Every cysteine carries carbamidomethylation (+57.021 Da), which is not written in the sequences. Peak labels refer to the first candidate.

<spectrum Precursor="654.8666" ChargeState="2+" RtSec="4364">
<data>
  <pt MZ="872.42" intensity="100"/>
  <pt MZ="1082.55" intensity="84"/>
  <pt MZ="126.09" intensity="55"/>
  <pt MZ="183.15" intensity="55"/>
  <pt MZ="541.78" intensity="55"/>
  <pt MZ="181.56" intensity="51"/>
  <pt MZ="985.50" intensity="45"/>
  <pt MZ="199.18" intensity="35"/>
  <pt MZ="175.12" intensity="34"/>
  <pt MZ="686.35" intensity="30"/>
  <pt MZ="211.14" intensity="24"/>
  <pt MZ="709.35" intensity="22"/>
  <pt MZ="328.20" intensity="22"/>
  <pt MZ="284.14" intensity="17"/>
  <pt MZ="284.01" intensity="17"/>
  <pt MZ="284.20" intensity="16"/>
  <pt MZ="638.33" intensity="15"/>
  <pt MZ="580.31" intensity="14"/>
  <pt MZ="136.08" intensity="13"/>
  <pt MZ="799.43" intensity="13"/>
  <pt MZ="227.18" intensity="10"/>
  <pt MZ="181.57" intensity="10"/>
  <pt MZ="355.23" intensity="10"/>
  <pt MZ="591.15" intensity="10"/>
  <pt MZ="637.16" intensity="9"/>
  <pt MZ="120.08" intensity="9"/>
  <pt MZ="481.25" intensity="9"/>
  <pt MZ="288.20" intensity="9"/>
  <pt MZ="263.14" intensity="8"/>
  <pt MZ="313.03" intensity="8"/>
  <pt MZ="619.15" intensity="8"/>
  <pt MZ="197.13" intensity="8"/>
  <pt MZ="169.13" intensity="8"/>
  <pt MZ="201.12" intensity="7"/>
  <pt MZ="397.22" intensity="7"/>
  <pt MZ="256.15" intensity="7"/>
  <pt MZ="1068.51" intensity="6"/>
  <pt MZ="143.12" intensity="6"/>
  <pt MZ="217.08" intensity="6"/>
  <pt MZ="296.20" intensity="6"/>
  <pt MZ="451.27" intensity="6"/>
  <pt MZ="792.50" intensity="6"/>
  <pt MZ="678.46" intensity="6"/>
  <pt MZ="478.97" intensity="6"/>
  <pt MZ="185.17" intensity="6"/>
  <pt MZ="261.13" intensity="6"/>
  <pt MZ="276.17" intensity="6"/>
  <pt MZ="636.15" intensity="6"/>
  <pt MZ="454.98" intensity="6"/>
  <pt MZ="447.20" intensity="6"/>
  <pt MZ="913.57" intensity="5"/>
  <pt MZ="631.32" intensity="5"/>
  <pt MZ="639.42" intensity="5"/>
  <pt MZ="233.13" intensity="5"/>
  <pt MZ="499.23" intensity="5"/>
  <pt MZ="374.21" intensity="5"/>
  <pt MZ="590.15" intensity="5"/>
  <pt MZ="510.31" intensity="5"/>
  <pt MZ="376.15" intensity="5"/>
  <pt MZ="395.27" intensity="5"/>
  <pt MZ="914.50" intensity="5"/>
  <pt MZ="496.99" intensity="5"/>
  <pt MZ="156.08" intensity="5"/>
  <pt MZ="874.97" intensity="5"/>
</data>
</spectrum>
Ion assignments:
y1: 175.12
y2: 288.20
y3: 451.27
y4: 580.31
y5: 709.35
y6: 872.42
y7: 985.50
y8: 1082.55
y8(2+): 541.78
b2: 227.18
a2: 199.18
int(IP-28): 183.15
int(IP): 211.14
int(PLY): 374.21
imm Y: 136.08
Matches:
- LIPLYEEYLR 99%
Molecular formula: C63H97N13O17
Calculated mass: 1307.7125 Da
Precursor mass error: +4.7 ppm
Explained intensity: 51%
Bonds covered: 8 of 9
Source protein: Uncharacterized protein YOR296W (YOR296W, Q08748)
Residues: 1187-1196
Species: Saccharomyces cerevisiae
Measured neutral mass: 1307.719 Da

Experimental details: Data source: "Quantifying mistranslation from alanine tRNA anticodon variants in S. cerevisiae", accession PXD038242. Taxon: Saccharomyces cerevisiae. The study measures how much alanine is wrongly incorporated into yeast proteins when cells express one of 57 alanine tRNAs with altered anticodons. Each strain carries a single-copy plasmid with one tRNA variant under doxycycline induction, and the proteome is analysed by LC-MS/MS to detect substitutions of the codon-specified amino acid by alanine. The protease here was trypsin. Acquisition: HCD on Orbitrap Eclipse.